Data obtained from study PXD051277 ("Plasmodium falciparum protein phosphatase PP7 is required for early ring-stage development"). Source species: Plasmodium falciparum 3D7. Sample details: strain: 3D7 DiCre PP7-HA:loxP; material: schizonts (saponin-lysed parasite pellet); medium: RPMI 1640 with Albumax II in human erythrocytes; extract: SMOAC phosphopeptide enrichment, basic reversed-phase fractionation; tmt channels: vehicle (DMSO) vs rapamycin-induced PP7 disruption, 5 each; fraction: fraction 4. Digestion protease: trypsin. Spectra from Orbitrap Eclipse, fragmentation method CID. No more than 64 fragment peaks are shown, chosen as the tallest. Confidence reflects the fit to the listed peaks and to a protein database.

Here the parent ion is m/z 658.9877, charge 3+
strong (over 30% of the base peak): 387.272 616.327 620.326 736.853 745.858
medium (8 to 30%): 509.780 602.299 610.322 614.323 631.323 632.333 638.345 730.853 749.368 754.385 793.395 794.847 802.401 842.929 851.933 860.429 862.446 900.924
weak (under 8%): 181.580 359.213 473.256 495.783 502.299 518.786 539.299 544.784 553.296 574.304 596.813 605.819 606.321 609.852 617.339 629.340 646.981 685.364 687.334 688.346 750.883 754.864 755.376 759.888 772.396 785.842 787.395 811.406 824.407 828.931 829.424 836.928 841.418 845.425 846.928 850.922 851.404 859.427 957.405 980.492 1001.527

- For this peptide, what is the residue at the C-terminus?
  Arginine (R).

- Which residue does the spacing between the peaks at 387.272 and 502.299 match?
  Delta = 115.027; match: aspartate (D) (residue mass 115.027).

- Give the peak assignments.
  * 359.213 = b1
* 387.272 = y3
* 473.256 = b2
* 502.299 = y4
* 509.780 = b6^2
* 544.784 = b7-NH3^2
* 553.296 = b7^2
* 574.304 = a3
* 596.813 = b8^2
* 602.299 = b3
* 631.323 = b9-H3PO4^2
* 638.345 = y11-H3PO4^2
* 685.364 = y6-H3PO4
* 687.334 = y11^2
* 688.346 = b10-H3PO4^2
* 745.858 = b11-H3PO4^2
* 749.368 = b4
* 759.888 = y13-H3PO4^2
* 772.396 = y7-H3PO4
* 785.842 = b11-H2O^2
* 794.847 = b11^2
* 802.401 = b12-H3PO4^2
* 845.425 = b5-NH3
* 851.933 = b13-H3PO4^2
* 859.427 = y8-H3PO4
* 862.446 = b5
* 900.924 = b13^2
* 957.405 = y8
* 1001.527 = b6-NH3

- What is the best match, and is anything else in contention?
  (+229.16)-ENEFLRSSS(+79.97)NDLVR (confidence 0.95)